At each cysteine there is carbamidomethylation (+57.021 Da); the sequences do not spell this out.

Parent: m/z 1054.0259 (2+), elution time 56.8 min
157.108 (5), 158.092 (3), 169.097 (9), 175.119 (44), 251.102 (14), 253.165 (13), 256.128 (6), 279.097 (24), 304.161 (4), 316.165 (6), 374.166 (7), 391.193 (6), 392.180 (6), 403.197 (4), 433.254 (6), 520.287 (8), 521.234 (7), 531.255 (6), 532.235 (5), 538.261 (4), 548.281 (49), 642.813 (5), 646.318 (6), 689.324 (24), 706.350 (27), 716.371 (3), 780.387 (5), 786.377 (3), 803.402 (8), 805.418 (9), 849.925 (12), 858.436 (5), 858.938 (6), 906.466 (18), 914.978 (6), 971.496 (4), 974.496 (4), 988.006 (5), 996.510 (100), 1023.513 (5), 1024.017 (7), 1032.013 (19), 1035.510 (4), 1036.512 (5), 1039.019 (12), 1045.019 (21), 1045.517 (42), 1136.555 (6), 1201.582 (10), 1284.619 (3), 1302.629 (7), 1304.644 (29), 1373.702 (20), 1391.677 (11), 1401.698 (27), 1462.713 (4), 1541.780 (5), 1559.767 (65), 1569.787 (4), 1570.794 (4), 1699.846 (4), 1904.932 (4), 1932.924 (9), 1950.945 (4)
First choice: DYIRPASPATETVPAFSER (99%)
Modified residues: none; Chemical formula: C93H143N25O31; Calculated mass: 2106.0382 Da; Source protein: Staphylococcal nuclease domain-containing protein 1 (SND1, Q7KZF4); Protein positions: 420-438; Neutral mass: 2106.037 Da; Order not fixed by the main ion series: P8-A9, P14-A15
Annotation: 157.11 y1-H2O, 158.09 y1-NH3, 169.10 int. PA, 175.12 y1, 251.10 a2, 256.13 int. PAS, 279.10 b2, 304.16 y2, 316.17 int. PAF, 374.17 b3-H2O, 391.19 y3, 392.18 b3, 403.20 int. PAFS, 433.25 int. YIR, 520.29 a4, 521.23 y4-NH3, 531.26 b4-NH3, 532.24 int. PAFSE, 538.26 y4, 548.28 b4, 642.81 b12-H2O++, 689.32 y6-NH3, 706.35 y6, 716.37 b6, 780.39 y15++, 786.38 b7-NH3, 803.40 b7, 805.42 y7, 849.93 b16-H2O++, 858.44 y16++, 858.94 b16++, 906.47 y8, 914.98 y17++, 971.50 b9, 988.01 y18-NH3++, 996.51 y18++, 1035.51 y9, 1036.51 y9 13C, 1045.02 parent-H2O++, 1045.52 parent-NH3++, 1136.56 y10, 1201.58 b11, 1284.62 b12-H2O, 1302.63 b12, 1304.64 y12, 1373.70 a13, 1391.68 y13, 1401.70 b13, 1462.71 y14, 1559.77 y15, 1569.79 b15, 1570.79 b15 13C, 1904.93 a18, 1932.92 b18

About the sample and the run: The sample analysed here came from Homo sapiens. The sample: clinical group: histologically normal; time: fetal; material: liver; extract: basic reversed-phase peptide fractionation; method: basic reversed-phase fractionation, LTQ Orbitrap Elite; fraction: 18. Fragmentation was done with HCD.